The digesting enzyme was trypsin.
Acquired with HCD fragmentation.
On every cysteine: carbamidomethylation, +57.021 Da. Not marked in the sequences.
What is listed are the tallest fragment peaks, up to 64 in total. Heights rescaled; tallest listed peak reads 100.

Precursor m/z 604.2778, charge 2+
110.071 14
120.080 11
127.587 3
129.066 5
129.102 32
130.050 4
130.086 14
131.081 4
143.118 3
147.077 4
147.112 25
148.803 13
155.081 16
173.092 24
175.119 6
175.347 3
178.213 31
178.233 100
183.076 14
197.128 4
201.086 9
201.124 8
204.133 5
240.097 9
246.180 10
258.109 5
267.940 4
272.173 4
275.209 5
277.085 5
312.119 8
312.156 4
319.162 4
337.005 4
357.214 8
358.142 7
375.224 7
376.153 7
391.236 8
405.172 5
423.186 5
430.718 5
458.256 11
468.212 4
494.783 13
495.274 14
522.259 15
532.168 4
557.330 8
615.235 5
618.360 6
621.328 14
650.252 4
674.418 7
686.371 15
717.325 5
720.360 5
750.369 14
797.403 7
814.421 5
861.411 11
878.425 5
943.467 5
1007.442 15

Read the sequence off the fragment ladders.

Precursor neutral mass is 1206.541 Da (m/z 604.2778, charge state 2+).

y ladder as read from the C-terminus, with water plus a proton (19.018) as the base:
y1 147.112: +128.094 = K
y2 246.180: +99.068 = V
y3 375.224: +129.044 = E
y4 522.259: +147.035 = M(+15.99)
y5 621.328: +99.069 = V
y6 750.369: +129.041 = E
y7 878.425: +128.056 = Q
Mass difference, last y ion to MH+: 329.12 = a gap, left open

From these steps alone: (329.12 Da)QEVM(ox)EVK.

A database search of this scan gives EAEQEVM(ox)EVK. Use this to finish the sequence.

The gap of 329.12 is EAE, calculated 329.122.
Whole peptide: calculated 1206.544 Da, measured 1206.541.

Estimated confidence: 99%
Annotated peaks:
129.102 y1-H2O
130.086 y1-NH3
147.112 y1
173.092 a2
183.076 b2-H2O
201.086 b2
246.180 y2
312.119 b3-H2O
357.214 y3-H2O
358.142 EVM(ox)-H2O internal
375.224 y3
376.153 EVM(ox) internal
430.718 y7-H2O++
522.259 y4
557.330 y5-CH4SO
621.328 y5
686.371 y6-CH4SO
750.369 y6
861.411 y7-NH3
878.425 y7
943.467 y8-CH4SO